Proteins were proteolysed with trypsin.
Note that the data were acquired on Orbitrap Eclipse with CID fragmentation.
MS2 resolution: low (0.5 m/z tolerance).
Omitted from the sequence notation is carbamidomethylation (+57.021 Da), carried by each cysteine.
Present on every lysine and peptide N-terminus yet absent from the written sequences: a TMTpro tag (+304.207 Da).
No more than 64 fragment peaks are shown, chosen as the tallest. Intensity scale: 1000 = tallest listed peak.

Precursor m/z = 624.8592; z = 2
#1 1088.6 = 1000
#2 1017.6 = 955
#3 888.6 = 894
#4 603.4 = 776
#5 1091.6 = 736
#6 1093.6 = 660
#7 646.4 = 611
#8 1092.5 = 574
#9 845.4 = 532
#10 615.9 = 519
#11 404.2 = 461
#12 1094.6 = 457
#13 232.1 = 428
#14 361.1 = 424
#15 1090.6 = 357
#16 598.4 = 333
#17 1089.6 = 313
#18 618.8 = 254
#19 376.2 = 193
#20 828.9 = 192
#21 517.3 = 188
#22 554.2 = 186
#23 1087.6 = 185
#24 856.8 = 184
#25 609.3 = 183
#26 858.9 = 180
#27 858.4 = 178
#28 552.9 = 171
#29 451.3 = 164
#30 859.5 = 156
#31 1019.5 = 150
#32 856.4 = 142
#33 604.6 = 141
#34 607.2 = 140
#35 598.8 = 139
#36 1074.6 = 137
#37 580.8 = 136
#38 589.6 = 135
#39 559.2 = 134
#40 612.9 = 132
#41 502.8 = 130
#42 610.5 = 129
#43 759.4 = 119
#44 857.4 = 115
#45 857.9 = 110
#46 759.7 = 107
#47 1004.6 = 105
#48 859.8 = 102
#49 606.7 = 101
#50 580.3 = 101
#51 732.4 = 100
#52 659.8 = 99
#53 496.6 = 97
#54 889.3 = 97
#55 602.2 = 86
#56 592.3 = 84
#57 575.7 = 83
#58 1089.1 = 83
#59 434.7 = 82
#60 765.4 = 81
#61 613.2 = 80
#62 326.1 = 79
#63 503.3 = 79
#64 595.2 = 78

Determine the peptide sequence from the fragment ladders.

The 2+ precursor ion, m/z 624.8592, has neutral mass 1247.704 Da.

Here is the y series, read from the C-terminus and starting from water plus a proton (19.018):
y2 232.1: +213.1 = a gap that may be G + R, or N + V (this step gives no order)
y3 361.1: +129.0 = E
y5 603.4: +242.3 = a gap that may be E + L/I, or N + Q (this step gives no order)
y6 732.4: +129.0 = E
y7 845.4: +113.0 = L/I
Between the last y ion and the whole peptide (MH+): 403.3 = V with the terminal +304.21

b series, N-terminal residue first, counted from a proton (1.007):
b1 404.2: +403.2 = V with the terminal +304.21
b2 517.3: +113.1 = L/I
b3 646.4: +129.1 = E
b4 759.4: +113.0 = L/I
b5 888.6: +129.2 = E
b6 1017.6: +129.0 = E
b7 1074.6: +57.0 = G
From the last b ion to the whole peptide (MH+, less water): 156.1 = R

The matching sequence is VIELEEGR, which has a calculated mass of 1247.705 Da. The masses do not tell L from I, so that choice is not read from the ladders.

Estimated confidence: 0.99
Peak assignments:
232.1: y_2+
361.1: y_3+
603.4: y_5+
732.4: y_6+
845.4: y_7+
404.2: b_1+
517.3: b_2+
646.4: b_3+
759.4: b_4+
888.6: b_5+
1017.6: b_6+
1074.6: b_7+
376.2: a_1+
615.9: prec-H2O++
604.6: y_5+ iso1